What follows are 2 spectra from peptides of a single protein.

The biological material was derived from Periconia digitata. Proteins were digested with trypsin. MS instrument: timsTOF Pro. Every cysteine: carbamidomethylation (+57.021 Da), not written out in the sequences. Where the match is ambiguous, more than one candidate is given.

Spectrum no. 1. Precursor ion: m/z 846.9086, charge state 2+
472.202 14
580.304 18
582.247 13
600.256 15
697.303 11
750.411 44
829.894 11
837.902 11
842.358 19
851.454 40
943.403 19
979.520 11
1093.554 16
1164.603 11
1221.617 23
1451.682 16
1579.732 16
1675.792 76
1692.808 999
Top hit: LGADDGANQTGLYELR (0.99)
Peak assignments:
472.20,b(5)
580.30,y(4)
582.25,b(7)-H2O
600.26,b(7)
750.41,y(6)
837.90,precursor-H2O²⁺
842.36,b(9)
851.45,y(7)
943.40,b(10)
979.52,y(8)
1093.55,y(9)
1164.60,y(10)
1221.62,y(11)
1451.68,y(13)
1579.73,y(15)
1692.81,precursor

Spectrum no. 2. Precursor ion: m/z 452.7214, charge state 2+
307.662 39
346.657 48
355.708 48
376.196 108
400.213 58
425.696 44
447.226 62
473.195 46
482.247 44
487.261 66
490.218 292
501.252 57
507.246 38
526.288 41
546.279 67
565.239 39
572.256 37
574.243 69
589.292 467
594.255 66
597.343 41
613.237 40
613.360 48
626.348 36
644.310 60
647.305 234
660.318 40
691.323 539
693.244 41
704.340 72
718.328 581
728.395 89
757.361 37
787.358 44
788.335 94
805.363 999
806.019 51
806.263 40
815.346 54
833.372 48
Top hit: VSEVDAER (0.98)
Peak assignments:
473.20,y(4)-NH3
490.22,y(4)
589.29,y(5)
718.33,y(6)
787.36,y(7)-H2O
788.34,y(7)-NH3
805.36,y(7)

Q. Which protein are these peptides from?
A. Ubiquitin carboxyl-terminal hydrolase (PDIGIT_LOCUS12295, A0A9W4URR0).

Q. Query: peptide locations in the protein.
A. LGADDGANQTGLYELR (480-495), VSEVDAER (542-549).

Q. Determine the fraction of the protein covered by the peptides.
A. 4%, that is 24 of 584 residues.